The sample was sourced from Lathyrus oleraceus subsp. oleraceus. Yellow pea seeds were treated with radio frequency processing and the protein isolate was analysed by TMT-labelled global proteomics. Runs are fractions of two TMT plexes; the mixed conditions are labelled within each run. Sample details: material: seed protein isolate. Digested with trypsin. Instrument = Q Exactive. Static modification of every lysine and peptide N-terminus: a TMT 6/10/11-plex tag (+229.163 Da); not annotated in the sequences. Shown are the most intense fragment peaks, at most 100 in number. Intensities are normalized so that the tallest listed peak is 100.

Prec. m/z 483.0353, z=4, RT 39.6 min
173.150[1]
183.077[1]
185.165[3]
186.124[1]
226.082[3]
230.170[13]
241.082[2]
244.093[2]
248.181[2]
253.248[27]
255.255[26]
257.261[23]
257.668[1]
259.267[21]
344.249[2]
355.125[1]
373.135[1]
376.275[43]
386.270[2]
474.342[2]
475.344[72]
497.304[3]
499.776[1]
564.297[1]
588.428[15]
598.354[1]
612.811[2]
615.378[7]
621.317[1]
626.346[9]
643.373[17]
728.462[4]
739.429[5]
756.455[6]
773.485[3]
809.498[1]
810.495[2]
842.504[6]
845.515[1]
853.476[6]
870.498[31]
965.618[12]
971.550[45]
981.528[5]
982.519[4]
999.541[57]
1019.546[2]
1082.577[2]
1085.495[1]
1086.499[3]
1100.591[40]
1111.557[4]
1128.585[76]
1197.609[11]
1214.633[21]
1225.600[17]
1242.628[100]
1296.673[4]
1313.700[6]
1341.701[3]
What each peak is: 1242.628 b8, 1128.585 b7, 475.344 y2, 999.541 b6, 971.550 a6, 376.275 y1, 1100.591 a7, 870.498 b5, 1214.633 a8, 643.373 b3, 1225.600 b8-NH3, 588.428 y3, 230.170 whole tag, 626.346 b3-NH3, 615.378 a3, 853.476 b5-NH3, 756.455 b4, 842.504 a5, 1313.700 a9, 981.528 b6-H2O, 739.429 b4-NH3, 728.462 a4, 982.519 b6-NH3, 1111.557 b7-NH3, 226.082 int NE-H2O, 497.304 b2-NH3, 1341.701 b9, 244.093 int NE, 386.270 b1, 344.249 y4++, 612.811 b8-H2O++, 355.125 int NEE-H2O, 373.135 int NEE, 257.668 b2++
Suggested sequence: RQEINEENVIVK
Confidence in the match: high, 99%
Other candidates: none
Calculated mass: 1928.1097 Da
Cleavages seen: 11 of 11
Stretches of unproven order: none